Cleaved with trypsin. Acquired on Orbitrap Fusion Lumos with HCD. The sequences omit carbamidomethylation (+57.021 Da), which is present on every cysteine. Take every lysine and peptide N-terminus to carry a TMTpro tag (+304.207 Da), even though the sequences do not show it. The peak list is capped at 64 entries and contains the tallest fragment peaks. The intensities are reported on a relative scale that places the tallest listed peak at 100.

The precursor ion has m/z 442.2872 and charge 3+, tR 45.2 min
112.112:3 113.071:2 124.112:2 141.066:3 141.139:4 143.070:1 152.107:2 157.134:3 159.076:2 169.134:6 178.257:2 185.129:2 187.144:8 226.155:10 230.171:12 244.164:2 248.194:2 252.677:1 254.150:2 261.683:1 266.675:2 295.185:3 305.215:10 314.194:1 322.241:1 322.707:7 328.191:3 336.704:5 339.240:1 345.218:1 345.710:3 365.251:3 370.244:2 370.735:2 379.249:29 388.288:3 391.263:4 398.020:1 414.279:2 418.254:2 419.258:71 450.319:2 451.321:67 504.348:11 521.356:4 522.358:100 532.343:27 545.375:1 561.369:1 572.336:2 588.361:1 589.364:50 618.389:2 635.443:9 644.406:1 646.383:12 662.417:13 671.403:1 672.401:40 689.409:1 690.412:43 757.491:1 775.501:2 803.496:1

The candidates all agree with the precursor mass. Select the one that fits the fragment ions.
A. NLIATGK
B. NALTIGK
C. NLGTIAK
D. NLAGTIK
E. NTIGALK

The answer is NLGTIAK, option C. Count of matched b and y ions: 3 for A, 2 for B, 9 for C, 3 for D and 4 for E.

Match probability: 0.99
Fragment annotation: {"522.358": "y2", "419.258": "b1", "451.321": "y1", "589.364": "b3", "690.412": "b4", "672.401": "b4-H2O", "532.343": "b2", "662.417": "a4", "504.348": "a2", "305.215": "whole tag", "635.443": "y3", "391.263": "a1", "141.066": "int GT-H2O", "157.134": "int IA-CO", "159.076": "int GT", "185.129": "int IA", "775.501": "y5-H2O", "572.336": "b3-NH3", "561.369": "a3", "803.496": "b5", "261.683": "y2(2+)"}